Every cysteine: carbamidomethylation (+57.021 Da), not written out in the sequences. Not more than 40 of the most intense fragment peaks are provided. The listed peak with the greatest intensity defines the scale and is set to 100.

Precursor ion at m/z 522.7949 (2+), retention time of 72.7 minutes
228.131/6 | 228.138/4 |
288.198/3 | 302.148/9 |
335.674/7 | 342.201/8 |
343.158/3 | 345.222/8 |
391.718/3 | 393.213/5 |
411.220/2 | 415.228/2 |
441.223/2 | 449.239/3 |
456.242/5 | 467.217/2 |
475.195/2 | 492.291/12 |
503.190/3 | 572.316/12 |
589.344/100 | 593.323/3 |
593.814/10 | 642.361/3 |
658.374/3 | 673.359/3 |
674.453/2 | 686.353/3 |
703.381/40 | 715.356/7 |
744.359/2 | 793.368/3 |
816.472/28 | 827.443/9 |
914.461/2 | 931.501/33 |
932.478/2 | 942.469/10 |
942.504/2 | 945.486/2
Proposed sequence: IDLNPFGIR - 99%
Mods: none; Formula: C48H77N13O13; Calculated mass: 1043.5764 Da; Explained intensity: 72%; Bonds covered: 7 of 8; Order not shown by the fragments: I8-R9
Fragment annotation:
228.131/6 = ? | 228.138/4 = ? |
288.198/3 = y2 | 302.148/9 = int PFG |
335.674/7 = ? | 342.201/8 = b3 |
343.158/3 = int DLN | 345.222/8 = y3 |
391.718/3 = ? | 393.213/5 = ? |
411.220/2 = ? | 415.228/2 = ? |
441.223/2 = ? | 449.239/3 = ? |
456.242/5 = b4 | 467.217/2 = ? |
475.195/2 = ? | 492.291/12 = y4 |
503.190/3 = ? | 572.316/12 = y5-NH3 |
589.344/100 = y5 | 593.323/3 = ? |
593.814/10 = ? | 642.361/3 = ? |
658.374/3 = ? | 673.359/3 = ? |
674.453/2 = ? | 686.353/3 = y6-NH3 |
703.381/40 = y6 | 715.356/7 = ? |
744.359/2 = ? | 793.368/3 = ? |
816.472/28 = y7 | 827.443/9 = ? |
914.461/2 = y8-NH3 | 931.501/33 = y8 |
932.478/2 = ? | 942.469/10 = ? |
942.504/2 = ? | 945.486/2 = ?

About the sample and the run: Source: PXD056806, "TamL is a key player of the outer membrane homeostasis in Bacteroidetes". The sample is from Flavobacterium johnsoniae. Sample conditions: medium: CYE medium. enzyme=trypsin. MS used: timsTOF Pro.